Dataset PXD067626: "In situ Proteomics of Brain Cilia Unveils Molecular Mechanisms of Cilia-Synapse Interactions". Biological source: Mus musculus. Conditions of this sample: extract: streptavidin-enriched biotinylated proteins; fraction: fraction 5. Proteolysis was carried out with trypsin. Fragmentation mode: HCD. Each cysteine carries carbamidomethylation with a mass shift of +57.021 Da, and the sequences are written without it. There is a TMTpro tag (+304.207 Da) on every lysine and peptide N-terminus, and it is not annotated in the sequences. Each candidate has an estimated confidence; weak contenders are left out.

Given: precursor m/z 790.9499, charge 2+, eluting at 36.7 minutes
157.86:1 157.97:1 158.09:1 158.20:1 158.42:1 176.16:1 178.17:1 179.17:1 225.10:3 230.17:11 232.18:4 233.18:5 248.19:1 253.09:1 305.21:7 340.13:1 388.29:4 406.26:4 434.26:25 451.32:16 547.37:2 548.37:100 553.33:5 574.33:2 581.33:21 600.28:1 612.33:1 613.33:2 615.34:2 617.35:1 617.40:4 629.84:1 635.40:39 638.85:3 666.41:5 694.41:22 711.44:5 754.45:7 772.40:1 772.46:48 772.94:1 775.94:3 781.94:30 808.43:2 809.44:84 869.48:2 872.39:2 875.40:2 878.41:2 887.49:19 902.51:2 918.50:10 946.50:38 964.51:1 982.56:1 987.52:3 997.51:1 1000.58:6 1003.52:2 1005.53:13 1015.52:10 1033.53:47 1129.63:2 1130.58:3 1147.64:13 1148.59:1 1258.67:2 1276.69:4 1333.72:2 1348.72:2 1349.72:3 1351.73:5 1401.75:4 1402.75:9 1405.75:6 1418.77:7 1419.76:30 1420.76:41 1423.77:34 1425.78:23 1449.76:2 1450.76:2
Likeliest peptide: EFIDHSPK, probability 99%
Modified residues: only the fixed ones
Molecular formula: C60[13C]14H115N13[15N]4O20
Precursor error: -0.2 ppm
Explained intensity: 70%
Measured neutral mass: 1579.885 Da
Residues whose order the peaks leave open: none
Peak identities:
ion	m/z
int. HS	225.10
int. DH	253.09
tag ion	305.21
int. DHS	340.13
a1	406.26
b1	434.26
y1	451.32
y2	548.37
a2	553.33
y7^2	574.33
b2	581.33
y3-H2O	617.40
y3	635.40
a3	666.41
b3	694.41
y4-H2O	754.45
y4	772.46
p-H2O^2	781.94
b4	809.44
y5-H2O	869.48
y5	887.49
a5	918.50
b5	946.50
y6-H2O	982.56
y6	1000.58
a6	1005.53
b6-H2O	1015.52
b6	1033.53
y7-H2O	1129.63
b7	1130.58
y7	1147.64